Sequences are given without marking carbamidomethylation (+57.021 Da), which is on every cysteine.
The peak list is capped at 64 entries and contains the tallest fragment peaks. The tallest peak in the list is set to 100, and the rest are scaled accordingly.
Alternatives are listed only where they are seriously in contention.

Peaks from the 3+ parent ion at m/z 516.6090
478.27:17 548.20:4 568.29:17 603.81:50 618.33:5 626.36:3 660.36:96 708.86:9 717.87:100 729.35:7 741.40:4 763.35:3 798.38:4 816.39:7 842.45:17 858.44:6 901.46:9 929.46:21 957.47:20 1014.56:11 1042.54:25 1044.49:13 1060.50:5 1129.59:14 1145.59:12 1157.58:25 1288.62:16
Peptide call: LDLAGRDLTDSLMK
How sure: 80%
Other candidates: LDLAGRDLTDALM(+15.99)K (15%)
The fragments do not clearly separate these candidates.
Observed mass: 1546.805 Da
Ion assignments under the best match:
478.27  y4
568.29  y10 2+
603.81  y11 2+
626.36  b6
660.36  y12 2+
708.86  y13-H2O 2+
717.87  y13 2+
1129.59  a11
1157.58  b11

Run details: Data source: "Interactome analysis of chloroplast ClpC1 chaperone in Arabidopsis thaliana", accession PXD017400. The sample was prepared from Arabidopsis thaliana. Recorded for this sample: material: rosette leaf, StrepTactin affinity eluate. The digestion used trypsin. Mass spectrometer: Q Exactive.